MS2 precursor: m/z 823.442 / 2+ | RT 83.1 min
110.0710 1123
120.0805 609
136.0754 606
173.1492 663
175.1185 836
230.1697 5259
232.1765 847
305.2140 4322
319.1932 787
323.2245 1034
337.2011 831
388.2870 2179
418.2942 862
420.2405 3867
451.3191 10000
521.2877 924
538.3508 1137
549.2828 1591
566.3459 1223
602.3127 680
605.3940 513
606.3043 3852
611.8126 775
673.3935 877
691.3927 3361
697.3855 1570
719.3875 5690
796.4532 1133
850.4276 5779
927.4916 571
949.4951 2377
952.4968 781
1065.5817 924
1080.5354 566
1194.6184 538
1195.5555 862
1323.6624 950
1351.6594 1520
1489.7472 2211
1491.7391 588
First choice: [TMTpro]-DEGLMVMDK[TMTpro] (prob. 99%)
Modified residues: a TMTpro tag on the N-terminus and a TMTpro tag on K9; Formula: C58[13C]14H122N12[15N]4O22S2; Calculated mass: 1644.8712 Da; Bond coverage: 8 of 8; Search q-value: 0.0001; Taxon: Mus musculus; Observed mass: 1644.869 Da
Labelled peaks:
  451.3191 y1
  850.4276 b5
  719.3875 b4
  305.2140 cleaved tag
  420.2405 b1
  606.3043 b3
  691.3927 a4
  949.4951 b6
  549.2828 b2
  697.3855 y3
  566.3459 y2
  796.4532 y4
  521.2877 a2
  1195.5555 b8
  927.4916 y5
  1080.5354 b7

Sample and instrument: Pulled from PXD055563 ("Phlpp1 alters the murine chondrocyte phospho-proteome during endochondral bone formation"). Organism(s): Mus musculus. Conditions of this sample: material: chondrocytes; extract: total protein (unenriched); fraction: 10. Enzyme used for proteolysis: trypsin. The data come from Orbitrap Fusion Lumos.